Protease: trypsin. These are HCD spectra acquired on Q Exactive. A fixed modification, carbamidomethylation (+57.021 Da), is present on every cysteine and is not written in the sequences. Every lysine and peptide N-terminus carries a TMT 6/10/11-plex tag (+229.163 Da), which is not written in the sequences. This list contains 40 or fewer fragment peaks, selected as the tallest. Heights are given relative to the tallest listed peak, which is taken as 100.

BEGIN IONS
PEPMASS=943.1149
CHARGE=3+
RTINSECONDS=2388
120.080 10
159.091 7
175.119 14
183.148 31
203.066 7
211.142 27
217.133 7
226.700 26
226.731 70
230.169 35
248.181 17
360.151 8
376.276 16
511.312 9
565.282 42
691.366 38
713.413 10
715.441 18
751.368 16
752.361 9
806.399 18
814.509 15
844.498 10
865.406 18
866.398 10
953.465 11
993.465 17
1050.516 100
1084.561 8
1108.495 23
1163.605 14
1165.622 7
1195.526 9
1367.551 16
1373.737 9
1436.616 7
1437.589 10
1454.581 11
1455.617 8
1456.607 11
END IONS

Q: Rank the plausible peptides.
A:
#1 YGDWNQDSGDSPILPFDSTNTLR [secure]

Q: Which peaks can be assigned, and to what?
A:
y9: 1050.516
b3: 565.282
y6: 691.366
cleaved tag: 230.169
int. PI-CO: 183.148
int. PI: 211.142
b7: 1108.495
y7: 806.399
b5: 865.406
b6: 993.465
b10: 1367.551
b4: 751.368
y1: 175.119
y10: 1163.605
y8: 953.465
b11: 1454.581
b11-NH3: 1437.589
b5+i: 866.398
immonium F: 120.080
y12: 1373.737
b8: 1195.526
b4+i: 752.361
int. PFD: 360.151
int. DS: 203.066
b11-H2O: 1436.616
immonium W: 159.091